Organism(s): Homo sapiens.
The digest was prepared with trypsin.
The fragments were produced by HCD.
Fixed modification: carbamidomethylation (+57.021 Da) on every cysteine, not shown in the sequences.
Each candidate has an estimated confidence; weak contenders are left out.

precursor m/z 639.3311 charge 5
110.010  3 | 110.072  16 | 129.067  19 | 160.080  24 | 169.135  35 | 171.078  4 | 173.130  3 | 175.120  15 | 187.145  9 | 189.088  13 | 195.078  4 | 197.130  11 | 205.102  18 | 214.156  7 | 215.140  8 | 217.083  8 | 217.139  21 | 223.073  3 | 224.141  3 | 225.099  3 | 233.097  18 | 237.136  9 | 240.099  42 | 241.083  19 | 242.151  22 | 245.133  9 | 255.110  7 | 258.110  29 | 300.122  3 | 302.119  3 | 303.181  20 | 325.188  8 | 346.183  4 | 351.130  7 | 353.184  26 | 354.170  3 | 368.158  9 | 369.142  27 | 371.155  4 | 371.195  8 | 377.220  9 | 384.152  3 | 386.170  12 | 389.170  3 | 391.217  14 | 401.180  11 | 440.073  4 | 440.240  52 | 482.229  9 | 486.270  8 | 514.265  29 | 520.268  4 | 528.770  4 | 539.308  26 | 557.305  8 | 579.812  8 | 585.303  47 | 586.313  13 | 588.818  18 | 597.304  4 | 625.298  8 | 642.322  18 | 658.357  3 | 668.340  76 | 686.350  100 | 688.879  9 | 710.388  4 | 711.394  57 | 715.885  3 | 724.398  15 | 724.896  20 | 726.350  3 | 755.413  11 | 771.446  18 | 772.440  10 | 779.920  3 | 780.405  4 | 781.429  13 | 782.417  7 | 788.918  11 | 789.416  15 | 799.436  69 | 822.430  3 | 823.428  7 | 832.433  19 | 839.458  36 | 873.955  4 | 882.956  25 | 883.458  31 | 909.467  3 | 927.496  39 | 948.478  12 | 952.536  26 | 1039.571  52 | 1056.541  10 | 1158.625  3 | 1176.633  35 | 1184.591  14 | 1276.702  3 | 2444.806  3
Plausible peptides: {"DREIATLQEQLMTSEATVHSLQATVHQR": "99%"}
Modifications: none | Elemental formula: C133H222N42O47S | Mass error: +6.2 ppm | Matched intensity: 83% | Protein's organism: Homo sapiens | Measured neutral mass: 3191.619 Da
Peak annotations: 175.120 -> y1+, 303.181 -> y2+, 440.240 -> y3+, 539.308 -> y4+, 711.394 -> y6+, 839.458 -> y7+, 952.536 -> y8+, 1039.571 -> y9+, 1176.633 -> y10+, 588.818 -> y10++, 688.879 -> y12++, 724.398 -> y13++, 788.918 -> y14++, 832.433 -> y15++, 882.956 -> y16++, 948.478 -> y17++, 401.180 -> b3+, 514.265 -> b4+, 585.303 -> b5+, 686.350 -> b6+, 799.436 -> b7+, 927.496 -> b8+, 1056.541 -> b9+, 528.770 -> b9++, 1184.591 -> b10+, 822.430 -> y7-NH3+, 1158.625 -> y10-H2O+, 579.812 -> y10-H2O++, 715.885 -> y13-NH3++, 779.920 -> y14-H2O++, 780.405 -> y14-NH3++, 823.428 -> y15-H2O++, 873.955 -> y16-H2O++, 255.110 -> b2-NH3+, 384.152 -> b3-NH3+, 668.340 -> b6-H2O+, 781.429 -> b7-H2O+, 782.417 -> b7-NH3+, 391.217 -> b7-H2O++, 486.270 -> a4+, 557.305 -> a5+, 658.357 -> a6+, 771.446 -> a7+, 171.078 -> TS-H2O internal, 187.145 -> TL-CO internal, 189.088 -> TS internal, 197.130 -> TL-H2O internal, 205.102 -> MT-CO internal, 214.156 -> LQ-CO internal, 215.140 -> TL internal, 217.083 -> SE internal, 217.139 -> LM-CO internal, 225.099 -> HS internal, 233.097 -> MT internal, 237.136 -> VH internal, 240.099 -> QE-H2O internal, 242.151 -> LQ internal, 245.133 -> LM internal, 258.110 -> QE internal, 346.183 -> LMT internal, 353.184 -> LQE-H2O internal, 368.158 -> QEQ-H2O internal, 371.195 -> LQE internal, 386.170 -> QEQ internal, 389.170 -> TSEA internal, 110.072 -> imm(H), 724.896 -> y13++ 13C, 789.416 -> y14++ 13C, 883.458 -> y16++ 13C